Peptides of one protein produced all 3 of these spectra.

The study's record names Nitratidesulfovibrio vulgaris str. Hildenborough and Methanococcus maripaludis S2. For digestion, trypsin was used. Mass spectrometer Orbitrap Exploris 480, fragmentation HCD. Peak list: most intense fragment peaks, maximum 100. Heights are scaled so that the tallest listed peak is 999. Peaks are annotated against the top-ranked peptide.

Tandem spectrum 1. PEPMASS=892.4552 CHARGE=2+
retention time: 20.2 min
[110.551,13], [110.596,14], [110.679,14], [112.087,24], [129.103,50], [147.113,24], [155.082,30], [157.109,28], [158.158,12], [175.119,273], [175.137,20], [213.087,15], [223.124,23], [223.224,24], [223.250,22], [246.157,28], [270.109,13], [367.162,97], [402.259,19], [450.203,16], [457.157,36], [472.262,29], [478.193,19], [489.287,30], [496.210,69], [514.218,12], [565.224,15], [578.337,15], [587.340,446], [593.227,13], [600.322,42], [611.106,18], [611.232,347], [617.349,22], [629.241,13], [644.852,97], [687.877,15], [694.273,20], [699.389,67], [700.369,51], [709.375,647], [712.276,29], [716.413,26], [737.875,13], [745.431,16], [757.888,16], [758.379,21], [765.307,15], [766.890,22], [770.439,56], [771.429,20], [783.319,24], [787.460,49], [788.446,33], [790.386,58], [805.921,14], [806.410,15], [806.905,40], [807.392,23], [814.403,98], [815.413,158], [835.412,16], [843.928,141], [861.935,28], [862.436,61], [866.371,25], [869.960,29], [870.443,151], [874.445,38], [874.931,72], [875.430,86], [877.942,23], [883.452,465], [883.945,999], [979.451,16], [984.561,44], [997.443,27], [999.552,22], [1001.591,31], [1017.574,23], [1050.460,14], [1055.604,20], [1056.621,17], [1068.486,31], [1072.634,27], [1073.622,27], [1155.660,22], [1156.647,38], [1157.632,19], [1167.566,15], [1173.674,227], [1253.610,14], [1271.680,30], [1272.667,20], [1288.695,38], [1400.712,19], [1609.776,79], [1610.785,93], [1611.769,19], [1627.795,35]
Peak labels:
175.119  y1 +R
402.259  y3 +AR
489.287  y4 +S
617.349  y5 +Q
716.413  y6 +V
787.460  y7 +A
1001.591  y9 +TI
1072.634  y10 +A
1173.674  y11 +T
587.340  y11++
1288.695  y12 +D
644.852  y12++
709.375  y13++ +E
766.890  y14++ +D
815.413  y15++ +P
843.928  y16++ +G
155.082  b2 +PG
367.162  b4 +PD
496.210  b5 +E
611.232  b6 +D
712.276  b7 +T
783.319  b8 +A
997.443  b10 +TI
1068.486  b11 +A
1167.566  b12 +V
1609.776  b16
157.109  y1-H2O
472.262  y4-NH3
600.322  y5-NH3
699.389  y6-NH3
770.439  y7-NH3
984.561  y9-NH3
1055.604  y10-NH3
1155.660  y11-H2O
1156.647  y11-NH3
578.337  y11-H2O++
1271.680  y12-NH3
1400.712  y13-NH3
700.369  y13-H2O++
757.888  y14-H2O++
758.379  y14-NH3++
806.410  y15-H2O++
806.905  y15-NH3++
835.412  y16-NH3++
478.193  b5-H2O
593.227  b6-H2O
694.273  b7-H2O
765.307  b8-H2O
979.451  b10-H2O
1050.460  b11-H2O
883.452  p-H2O++
883.945  p-NH3++
213.087  int PD
270.109  int GPD
457.157  int PDED
629.241  int PDEDTA
112.087  immonium R-NH3
1610.785  b16 M+1
Assignment: PGPDEDTATIAVQSARR
How sure: 99%
Competing matches: none close

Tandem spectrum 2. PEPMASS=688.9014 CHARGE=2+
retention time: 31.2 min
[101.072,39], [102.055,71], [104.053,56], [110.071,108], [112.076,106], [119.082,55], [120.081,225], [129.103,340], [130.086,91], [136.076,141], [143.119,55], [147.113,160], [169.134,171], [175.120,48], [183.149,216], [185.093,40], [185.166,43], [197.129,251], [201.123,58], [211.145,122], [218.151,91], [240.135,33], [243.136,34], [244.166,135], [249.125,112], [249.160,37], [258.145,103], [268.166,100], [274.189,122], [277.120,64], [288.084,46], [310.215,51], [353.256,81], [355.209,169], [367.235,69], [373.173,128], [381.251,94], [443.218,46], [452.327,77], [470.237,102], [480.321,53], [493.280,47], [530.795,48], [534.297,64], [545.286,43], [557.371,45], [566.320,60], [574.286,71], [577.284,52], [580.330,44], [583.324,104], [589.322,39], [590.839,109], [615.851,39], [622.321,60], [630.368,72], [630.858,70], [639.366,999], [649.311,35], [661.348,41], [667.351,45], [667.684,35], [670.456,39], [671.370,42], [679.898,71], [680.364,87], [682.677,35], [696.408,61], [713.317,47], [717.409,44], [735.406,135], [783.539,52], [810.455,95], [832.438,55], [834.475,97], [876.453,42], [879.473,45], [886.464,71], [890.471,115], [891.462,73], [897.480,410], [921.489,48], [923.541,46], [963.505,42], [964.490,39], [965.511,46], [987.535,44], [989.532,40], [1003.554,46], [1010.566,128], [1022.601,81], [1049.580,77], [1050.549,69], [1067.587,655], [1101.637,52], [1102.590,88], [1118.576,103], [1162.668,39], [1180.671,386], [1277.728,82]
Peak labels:
147.113  y1 +K
218.151  y2 +A
355.209  y3 +H
470.237  y4 +D
583.324  y5 +L
696.408  y6 +I
810.455  y7 +N
897.480  y8 +S
1010.566  y9 +L
1067.587  y10 +G
534.297  y10++
1180.671  y11 +L
590.839  y11++
1277.728  y12 +P
639.366  y12++
197.129  b2 +VP
310.215  b3 +L
367.235  b4 +G
480.321  b5 +L
1022.601  b10
580.330  b11++ +H
615.851  b12++ +A
129.103  y1-H2O
130.086  y1-NH3
201.123  y2-NH3
879.473  y8-H2O
1049.580  y10-H2O
1162.668  y11-H2O
630.858  y12-NH3++
169.134  a2
452.327  a5
679.898  p-H2O++
183.149  int PL-CO
211.145  int PL
240.135  int GLS-H2O
258.145  int GLS
268.166  int PLG
381.251  int PLGL
110.071  immonium H
Assignment: VPLGLSNILDHAK
How sure: 99%
Competing matches: none close

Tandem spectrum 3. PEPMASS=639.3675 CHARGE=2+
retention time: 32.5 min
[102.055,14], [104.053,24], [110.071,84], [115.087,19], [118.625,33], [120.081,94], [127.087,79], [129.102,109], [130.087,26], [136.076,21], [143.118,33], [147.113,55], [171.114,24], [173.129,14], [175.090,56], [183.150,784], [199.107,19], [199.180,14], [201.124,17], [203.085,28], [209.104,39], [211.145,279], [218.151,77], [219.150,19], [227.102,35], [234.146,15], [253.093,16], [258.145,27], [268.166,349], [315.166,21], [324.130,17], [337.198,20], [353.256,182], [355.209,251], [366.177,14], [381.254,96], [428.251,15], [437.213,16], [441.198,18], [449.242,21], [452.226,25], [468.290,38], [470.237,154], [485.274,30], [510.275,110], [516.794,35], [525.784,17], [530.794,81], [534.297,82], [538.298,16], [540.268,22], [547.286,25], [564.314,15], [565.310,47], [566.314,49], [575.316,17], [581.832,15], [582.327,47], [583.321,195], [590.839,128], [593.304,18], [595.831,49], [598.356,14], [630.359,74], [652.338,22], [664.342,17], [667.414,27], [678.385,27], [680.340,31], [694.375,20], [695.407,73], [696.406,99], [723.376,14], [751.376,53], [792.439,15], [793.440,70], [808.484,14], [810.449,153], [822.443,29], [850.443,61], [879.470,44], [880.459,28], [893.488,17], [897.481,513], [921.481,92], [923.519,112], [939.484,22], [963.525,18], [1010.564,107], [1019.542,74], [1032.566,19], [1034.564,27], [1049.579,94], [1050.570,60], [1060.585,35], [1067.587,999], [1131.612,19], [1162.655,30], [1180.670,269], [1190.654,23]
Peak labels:
147.113  y1 +K
218.151  y2 +A
355.209  y3 +H
470.237  y4 +D
583.321  y5 +L
696.406  y6 +I
810.449  y7 +N
897.481  y8 +S
449.242  y8++
1010.564  y9 +L
1067.587  y10 +G
534.297  y10++
1180.670  y11 +L
590.839  y11++
211.145  b2 +PL
268.166  b3 +G
381.254  b4 +L
582.327  b6 +SN
695.407  b7 +I
923.519  b9 +LD
1060.585  b10 +H
530.794  b10++
1131.612  b11 +A
566.314  b11++
129.102  y1-H2O
130.087  y1-NH3
201.124  y2-NH3
337.198  y3-H2O
452.226  y4-H2O
565.310  y5-H2O
792.439  y7-H2O
879.470  y8-H2O
880.459  y8-NH3
1049.579  y10-H2O
1050.570  y10-NH3
525.784  y10-NH3++
1162.655  y11-H2O
581.832  y11-H2O++
564.314  b6-H2O
678.385  b7-NH3
183.150  a2
353.256  a4
667.414  a7
630.359  p-H2O++
143.118  int LG-CO
171.114  int LG
209.104  int HA
253.093  int DH
258.145  int GLS
315.166  int LSN
324.130  int DHA
366.177  int LDH
428.251  int LSNI
437.213  int LDHA
110.071  immonium H
Assignment: PLGLSNILDHAK
How sure: 99%
Competing matches: none close

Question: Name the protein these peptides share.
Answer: Hydroxymethylglutaryl-CoA synthase (MMP1211, Q6LXY3, Methanococcus maripaludis).

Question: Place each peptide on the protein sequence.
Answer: PGPDEDTATIAVQSARR (46-62), VPLGLSNILDHAK (276-288), PLGLSNILDHAK (277-288).

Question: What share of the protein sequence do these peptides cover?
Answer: 30 out of 349 residues (9%).